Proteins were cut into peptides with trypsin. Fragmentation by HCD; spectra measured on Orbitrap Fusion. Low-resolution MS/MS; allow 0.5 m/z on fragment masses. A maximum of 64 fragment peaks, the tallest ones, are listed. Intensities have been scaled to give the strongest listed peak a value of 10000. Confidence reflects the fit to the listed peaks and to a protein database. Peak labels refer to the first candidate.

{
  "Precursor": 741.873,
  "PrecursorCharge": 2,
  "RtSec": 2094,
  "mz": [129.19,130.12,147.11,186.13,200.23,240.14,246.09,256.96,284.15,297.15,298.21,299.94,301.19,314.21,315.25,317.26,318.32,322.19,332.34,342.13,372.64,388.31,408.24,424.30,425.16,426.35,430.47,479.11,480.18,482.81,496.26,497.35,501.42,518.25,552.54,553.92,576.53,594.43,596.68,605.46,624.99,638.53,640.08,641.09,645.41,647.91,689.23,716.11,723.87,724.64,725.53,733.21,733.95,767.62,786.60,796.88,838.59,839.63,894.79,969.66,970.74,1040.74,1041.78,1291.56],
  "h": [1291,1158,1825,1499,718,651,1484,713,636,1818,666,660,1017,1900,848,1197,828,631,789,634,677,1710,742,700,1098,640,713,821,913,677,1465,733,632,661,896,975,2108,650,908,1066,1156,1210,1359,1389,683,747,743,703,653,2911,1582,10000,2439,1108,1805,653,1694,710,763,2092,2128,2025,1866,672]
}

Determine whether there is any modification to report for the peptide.
Negative.

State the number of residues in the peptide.
It has 14 residues.

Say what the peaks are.
147.11  y1 +K
246.09  y2 +V
317.26  y3 +A
388.31  y4 +A
501.42  y5 +L
638.53  y6 +H
767.62  y7 +E
838.59  y8 +A
969.66  y9 +M
1040.74  y10 +A
645.41  b6
129.19  y1-H2O
640.08  y12-H2O(2+)
297.15  b3-H2O
425.16  b4-H2O
496.26  b5-H2O
733.21  precursor-H2O(2+)
839.63  y8 13C

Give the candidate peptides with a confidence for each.
EGQQAMAEHLAAVK
Est. probability: 99%

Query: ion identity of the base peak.
Ion precursor-H2O(2+) is the peak at m/z 733.21: the whole peptide after loss of water.

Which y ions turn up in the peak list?
y1, y2, y3, y4, y5, y6, y7, y8, y9 and y10.

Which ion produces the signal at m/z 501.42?
The ion at m/z 501.42 is y5, corresponding to the last 5 residues (LAAVK), charge 1+.